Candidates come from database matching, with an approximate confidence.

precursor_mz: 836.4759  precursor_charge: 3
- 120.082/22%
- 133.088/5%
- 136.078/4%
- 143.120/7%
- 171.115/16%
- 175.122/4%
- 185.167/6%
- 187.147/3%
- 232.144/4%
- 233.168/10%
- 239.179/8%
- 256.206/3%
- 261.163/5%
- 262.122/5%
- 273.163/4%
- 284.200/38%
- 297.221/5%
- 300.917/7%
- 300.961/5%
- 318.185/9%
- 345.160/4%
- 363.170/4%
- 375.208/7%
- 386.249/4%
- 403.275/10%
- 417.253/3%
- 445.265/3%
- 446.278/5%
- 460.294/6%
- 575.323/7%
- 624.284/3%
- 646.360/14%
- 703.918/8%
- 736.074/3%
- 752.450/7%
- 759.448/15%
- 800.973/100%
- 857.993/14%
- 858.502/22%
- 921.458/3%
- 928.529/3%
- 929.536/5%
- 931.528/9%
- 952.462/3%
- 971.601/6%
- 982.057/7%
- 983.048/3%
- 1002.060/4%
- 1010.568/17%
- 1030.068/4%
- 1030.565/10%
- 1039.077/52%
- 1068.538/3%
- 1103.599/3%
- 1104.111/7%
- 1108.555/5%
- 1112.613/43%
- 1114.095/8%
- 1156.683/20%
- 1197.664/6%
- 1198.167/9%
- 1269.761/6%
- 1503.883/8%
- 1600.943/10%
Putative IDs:
- IGIFGGTFNPPHIGQLVLAETIGR | very strong
Modifications: none
Precursor mass error: +14.4 ppm
Matched intensity: 84%
Cleavages seen: 20 of 23
Source protein: Probable nicotinate-nucleotide adenylyltransferase (nadD, A0A9Q3XUG8)
Order taken from the database: G14-Q15, L16-V17, T21-I22
Annotated peaks:
imm. F	120.082
a2	143.120
b2	171.115
y1	175.122
y2	232.144
int. IF-CO	233.168
a3	256.206
int. IF	261.163
int. FN	262.122
b3	284.200
int. GIF	318.185
int. TFN-H2O	345.160
int. TFN	363.170
int. GIFG	375.208
int. PPHI	445.265
y4	446.278
y5	575.323
b7	646.360
y13++	703.918
y14++	752.450
y7	759.448
y15++	800.973
y16++	857.993
y16++ isotope	858.502
b18++	931.528
y9	971.601
y18++	982.057
y19-NH3++	1002.060
y19++	1010.568
y20-H2O++	1030.068
y20-NH3++	1030.565
y20++	1039.077
y21-H2O++	1103.599
y21-NH3++	1104.111
y21++	1112.613
y11	1156.683
y23++	1197.664
y23++ isotope	1198.167
y12	1269.761
y14	1503.883
y15	1600.943

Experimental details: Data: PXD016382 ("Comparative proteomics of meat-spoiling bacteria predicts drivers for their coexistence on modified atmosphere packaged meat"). Sample details: material: bacterial cells; medium: meat simulation medium; time: exponential growth phase. The proteins underwent trypsin digestion. Mass spectrometer Q Exactive HF-X, fragmentation HCD.